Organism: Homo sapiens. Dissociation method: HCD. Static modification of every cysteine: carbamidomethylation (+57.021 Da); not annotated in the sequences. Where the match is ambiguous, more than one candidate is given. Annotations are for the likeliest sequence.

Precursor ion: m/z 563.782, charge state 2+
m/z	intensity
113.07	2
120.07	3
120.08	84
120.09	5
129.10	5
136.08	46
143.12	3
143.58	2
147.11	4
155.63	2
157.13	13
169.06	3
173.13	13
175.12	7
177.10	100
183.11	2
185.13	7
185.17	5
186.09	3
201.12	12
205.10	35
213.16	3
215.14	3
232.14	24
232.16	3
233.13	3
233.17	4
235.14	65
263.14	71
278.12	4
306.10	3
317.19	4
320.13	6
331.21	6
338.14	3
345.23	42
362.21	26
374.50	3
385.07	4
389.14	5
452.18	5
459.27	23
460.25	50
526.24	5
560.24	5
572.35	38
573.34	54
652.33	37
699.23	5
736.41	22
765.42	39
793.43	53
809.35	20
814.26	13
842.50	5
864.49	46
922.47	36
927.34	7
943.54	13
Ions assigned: 175.12 [y1 +R] | 232.14 [y2 +G] | 345.23 [y3 +L] | 460.25 [y4 +D] | 573.34 [y5 +I] | 736.41 [y6 +Y] | 793.43 [y7 +G] | 922.47 [y8 +E] | 205.10 [b2 +GF] | 177.10 [a2] | 120.08 [Imm-F] | 136.08 [Imm-Y]
Call: GFEGYIDLGR - confident
Molecular formula: C51H75N13O16; Species: Homo sapiens; Measured neutral mass: 1125.549 Da